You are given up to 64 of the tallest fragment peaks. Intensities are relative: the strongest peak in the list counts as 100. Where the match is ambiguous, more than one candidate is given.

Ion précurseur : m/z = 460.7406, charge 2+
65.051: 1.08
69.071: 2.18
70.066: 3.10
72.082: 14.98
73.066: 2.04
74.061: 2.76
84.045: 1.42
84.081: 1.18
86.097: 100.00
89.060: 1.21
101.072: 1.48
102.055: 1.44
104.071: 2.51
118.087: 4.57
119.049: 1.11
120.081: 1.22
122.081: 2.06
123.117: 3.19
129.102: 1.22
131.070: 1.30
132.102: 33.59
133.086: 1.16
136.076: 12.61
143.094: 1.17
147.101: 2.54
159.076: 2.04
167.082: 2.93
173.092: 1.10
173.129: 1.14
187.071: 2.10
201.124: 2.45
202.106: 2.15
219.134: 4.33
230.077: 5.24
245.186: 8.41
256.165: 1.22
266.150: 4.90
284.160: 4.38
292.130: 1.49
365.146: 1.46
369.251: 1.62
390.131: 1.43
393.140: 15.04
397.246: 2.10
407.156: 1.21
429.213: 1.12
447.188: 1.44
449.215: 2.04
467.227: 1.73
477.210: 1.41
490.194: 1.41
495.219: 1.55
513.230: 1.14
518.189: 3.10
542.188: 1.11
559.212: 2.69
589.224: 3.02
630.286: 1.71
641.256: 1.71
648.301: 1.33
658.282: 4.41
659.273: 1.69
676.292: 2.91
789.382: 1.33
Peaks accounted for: y(1) = 132.10 | y(2) = 245.19 | b(2) = 230.08 | b(3) = 393.14 | b(4) = 490.19 | b(6) = 676.29 | b(7) = 789.38 | b(5)-H2O = 559.21 | b(6)-H2O = 658.28 | b(6)-NH3 = 659.27 | a(3) = 365.15 | a(6) = 648.30 | internal PSV-H2O = 266.15 | internal PSV = 284.16 | internal PSVI = 397.25 | imm(P) = 70.07 | imm(V) = 72.08 | imm(L/I) = 86.10 | imm(Y) = 136.08
Top candidate: NDYPSVIL (prob. 95%)
Chemical formula: C42H65N9O14
Calculated monoisotopic mass: 919.4651 Da
Backbone bonds with an ion: 5 of 7
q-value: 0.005
From protein: Protein C-ets-1 (ETS1, P14921)
Location: 203-210
Protein's organism: Homo sapiens
Residues the ladder does not order: N1-D2, S5-V6

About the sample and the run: The material is from Homo sapiens. Sample conditions: strain: HMy2.C1R transfected with HLA-B*40:02; material: B lymphoblastoid cells; extract: HLA class I-bound peptides (W6/32 immunoaffinity, acid elution). These peptides were analyzed without prior protease digestion. MS/MS on Q Exactive, fragmentation by HCD.